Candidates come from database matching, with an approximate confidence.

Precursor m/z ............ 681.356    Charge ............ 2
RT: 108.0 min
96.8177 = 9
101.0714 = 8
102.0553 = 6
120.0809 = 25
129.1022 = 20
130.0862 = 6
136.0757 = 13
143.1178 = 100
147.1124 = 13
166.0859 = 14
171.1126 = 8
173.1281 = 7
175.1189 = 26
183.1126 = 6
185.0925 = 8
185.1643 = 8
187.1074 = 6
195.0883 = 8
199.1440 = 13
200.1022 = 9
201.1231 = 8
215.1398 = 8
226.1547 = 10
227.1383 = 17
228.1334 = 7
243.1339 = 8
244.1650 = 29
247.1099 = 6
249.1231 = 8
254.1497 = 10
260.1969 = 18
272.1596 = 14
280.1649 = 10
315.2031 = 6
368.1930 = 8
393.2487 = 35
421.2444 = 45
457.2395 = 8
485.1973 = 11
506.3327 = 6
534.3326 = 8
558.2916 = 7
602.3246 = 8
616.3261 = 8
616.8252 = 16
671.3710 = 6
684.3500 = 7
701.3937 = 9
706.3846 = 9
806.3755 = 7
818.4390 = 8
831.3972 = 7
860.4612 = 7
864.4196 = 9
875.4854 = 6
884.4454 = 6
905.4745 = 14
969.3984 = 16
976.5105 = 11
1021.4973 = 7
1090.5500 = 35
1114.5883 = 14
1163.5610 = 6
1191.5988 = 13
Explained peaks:
m/z 147.1124: y1 +K
m/z 244.1650: y2 +P
m/z 315.2031: y3 +A
m/z 558.2916: y5 +NE
m/z 671.3710: y6 +I
m/z 818.4390: y7 +F
m/z 905.4745: y8 +S
m/z 976.5105: y9 +A
m/z 1090.5500: y10 +N
m/z 1191.5988: y11 +T
m/z 171.1126: b1 +(+57.02)-L
m/z 272.1596: b2 +T
m/z 457.2395: b4 +NA
m/z 129.1022: y1-H2O
m/z 130.0862: y1-NH3
m/z 226.1547: y2-H2O
m/z 227.1383: y2-NH3
m/z 254.1497: b2-H2O
m/z 368.1930: b3-H2O
m/z 143.1178: a1
m/z 228.1334: internal IN
m/z 102.0553: immonium E
m/z 120.0809: immonium F
Candidate peptides: {"(+57.02)-LTNASFINEAPK": "moderate, 80%"}

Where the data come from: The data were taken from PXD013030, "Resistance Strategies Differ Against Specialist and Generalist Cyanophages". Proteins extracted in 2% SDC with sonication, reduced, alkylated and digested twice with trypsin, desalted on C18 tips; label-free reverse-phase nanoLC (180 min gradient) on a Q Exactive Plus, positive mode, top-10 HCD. Experimental condition: organism: Synechococcus; treatment: cyanophage infection. The peptides result from digestion with trypsin. How were the ions fragmented? By HCD.